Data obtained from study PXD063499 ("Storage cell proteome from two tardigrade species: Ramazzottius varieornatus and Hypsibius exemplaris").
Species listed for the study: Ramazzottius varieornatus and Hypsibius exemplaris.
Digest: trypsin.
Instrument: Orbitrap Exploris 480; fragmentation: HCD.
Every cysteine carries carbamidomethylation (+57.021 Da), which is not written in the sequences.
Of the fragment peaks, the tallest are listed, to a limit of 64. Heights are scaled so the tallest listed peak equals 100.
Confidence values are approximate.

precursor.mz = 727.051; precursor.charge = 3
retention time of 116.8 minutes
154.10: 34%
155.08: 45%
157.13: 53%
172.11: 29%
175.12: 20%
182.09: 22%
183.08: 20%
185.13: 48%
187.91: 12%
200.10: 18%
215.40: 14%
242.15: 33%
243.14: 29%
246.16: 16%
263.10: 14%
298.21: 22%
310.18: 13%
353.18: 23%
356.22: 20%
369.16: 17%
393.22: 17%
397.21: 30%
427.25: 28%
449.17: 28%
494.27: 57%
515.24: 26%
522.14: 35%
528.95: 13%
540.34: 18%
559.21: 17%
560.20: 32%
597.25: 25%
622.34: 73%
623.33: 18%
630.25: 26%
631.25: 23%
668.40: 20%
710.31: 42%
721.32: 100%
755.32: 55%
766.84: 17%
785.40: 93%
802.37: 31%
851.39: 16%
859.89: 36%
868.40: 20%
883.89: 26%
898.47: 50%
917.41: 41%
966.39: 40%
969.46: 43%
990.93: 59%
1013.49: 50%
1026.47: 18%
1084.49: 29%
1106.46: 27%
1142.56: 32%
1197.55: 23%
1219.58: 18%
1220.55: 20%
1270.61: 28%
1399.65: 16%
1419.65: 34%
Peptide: ALLELQLQQEDLYQTFAR (confident, 99%)
Modified residues: none
Formula: C98H155N25O31
Bonds covered: 15 of 17
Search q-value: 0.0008
Neutral mass: 2178.131 Da
Order taken from the database: A1-L2, L7-Q8
Marked peaks: 157.13 a2; 175.12 y1; 185.13 b2; 246.16 y2; 298.21 b3; 356.22 int LLE; 393.22 y3; 427.25 b4; 494.27 y4; 540.34 b5; 622.34 y5; 668.40 b6; 785.40 y6; 898.47 y7; 1013.49 y8; 1142.56 y9; 1270.61 y10